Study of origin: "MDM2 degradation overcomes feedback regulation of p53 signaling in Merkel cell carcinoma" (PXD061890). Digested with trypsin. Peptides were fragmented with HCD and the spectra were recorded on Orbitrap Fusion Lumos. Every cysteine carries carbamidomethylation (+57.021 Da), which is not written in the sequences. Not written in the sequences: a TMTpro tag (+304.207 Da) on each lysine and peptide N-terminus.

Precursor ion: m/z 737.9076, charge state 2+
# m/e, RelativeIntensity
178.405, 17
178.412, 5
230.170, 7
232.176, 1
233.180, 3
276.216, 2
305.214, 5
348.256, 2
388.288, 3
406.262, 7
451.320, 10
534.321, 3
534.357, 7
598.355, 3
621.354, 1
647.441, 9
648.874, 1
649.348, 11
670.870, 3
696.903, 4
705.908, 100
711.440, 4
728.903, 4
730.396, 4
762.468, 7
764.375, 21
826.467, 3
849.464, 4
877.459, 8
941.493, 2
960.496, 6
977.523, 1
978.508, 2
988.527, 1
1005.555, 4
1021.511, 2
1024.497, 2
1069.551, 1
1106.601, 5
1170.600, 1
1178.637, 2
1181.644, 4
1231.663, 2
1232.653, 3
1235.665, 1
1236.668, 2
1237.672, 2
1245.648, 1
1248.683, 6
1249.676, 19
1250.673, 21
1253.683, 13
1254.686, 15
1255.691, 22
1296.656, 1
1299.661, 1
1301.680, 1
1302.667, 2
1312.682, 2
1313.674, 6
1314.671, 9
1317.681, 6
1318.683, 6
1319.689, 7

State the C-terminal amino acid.
Lysine, i.e. K.

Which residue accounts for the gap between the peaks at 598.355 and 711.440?
The two peaks differ by 113.085; this matches leucine or isoleucine (L/I), residue mass 113.084.

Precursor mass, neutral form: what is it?
The calculation (m/z − 1.00728) × 2 returns 1473.801 Da.

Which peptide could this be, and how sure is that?
TQDDLM(+15.99)K, probability 99%

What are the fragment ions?
451.32 = y1; 598.36 = y2; 711.44 = y3; 826.47 = y4; 941.49 = y5; 1069.55 = y6; 406.26 = b1; 534.32 = b2; 649.35 = b3; 764.38 = b4; 877.46 = b5; 1024.50 = b6; 534.36 = y2-CH4SO; 647.44 = y3-CH4SO; 762.47 = y4-CH4SO; 1005.56 = y6-CH4SO; 960.50 = b6-CH4SO; 621.35 = a3; 849.46 = a5; 705.91 = precursor-CH4SO(2+); 728.90 = precursor-H2O(2+); 305.21 = cleaved tag